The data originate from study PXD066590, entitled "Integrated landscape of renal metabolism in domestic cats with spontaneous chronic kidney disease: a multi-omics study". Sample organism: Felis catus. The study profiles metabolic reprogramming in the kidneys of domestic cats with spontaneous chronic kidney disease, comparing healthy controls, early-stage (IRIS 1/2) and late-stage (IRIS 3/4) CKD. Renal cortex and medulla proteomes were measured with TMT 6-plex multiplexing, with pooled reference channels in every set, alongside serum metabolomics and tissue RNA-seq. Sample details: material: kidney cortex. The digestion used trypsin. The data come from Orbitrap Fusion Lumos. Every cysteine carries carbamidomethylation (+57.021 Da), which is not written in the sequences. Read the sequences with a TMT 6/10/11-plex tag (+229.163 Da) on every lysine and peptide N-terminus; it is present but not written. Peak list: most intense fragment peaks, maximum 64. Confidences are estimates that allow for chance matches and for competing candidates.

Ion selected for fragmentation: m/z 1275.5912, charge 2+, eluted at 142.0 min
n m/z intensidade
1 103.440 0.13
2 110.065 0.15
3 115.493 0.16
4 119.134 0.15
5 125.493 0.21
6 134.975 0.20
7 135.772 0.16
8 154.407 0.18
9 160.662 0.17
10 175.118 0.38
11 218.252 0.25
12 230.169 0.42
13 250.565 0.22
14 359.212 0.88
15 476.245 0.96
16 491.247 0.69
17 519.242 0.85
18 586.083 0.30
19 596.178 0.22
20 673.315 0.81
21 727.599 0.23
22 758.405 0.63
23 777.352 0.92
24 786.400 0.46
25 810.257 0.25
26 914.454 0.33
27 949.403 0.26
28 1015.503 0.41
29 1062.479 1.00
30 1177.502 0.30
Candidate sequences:
- ECPGIQTVCVDLGDWDATER	0.99
Modifications: only the fixed ones | Elemental formula: C104[13C]4H169N28[15N]O38S2 | Error: -2.0 ppm | Share of listed intensity explained: 76% | Bond coverage: 12 of 19 | Observed mass: 2549.168 Da | Order not fixed by the main ion series: P3-G4, V8-V10, G13-D14, W15-D16, A17-E19
Fragment annotation:
m/z 175.118: y1
m/z 230.169: intact tag
m/z 359.212: b1
m/z 476.245: y4
m/z 491.247: a2
m/z 519.242: b2
m/z 673.315: b4
m/z 758.405: a5
m/z 777.352: y6
m/z 786.400: b5
m/z 914.454: b6
m/z 949.403: y8
m/z 1015.503: b7
m/z 1062.479: y9
m/z 1177.502: y10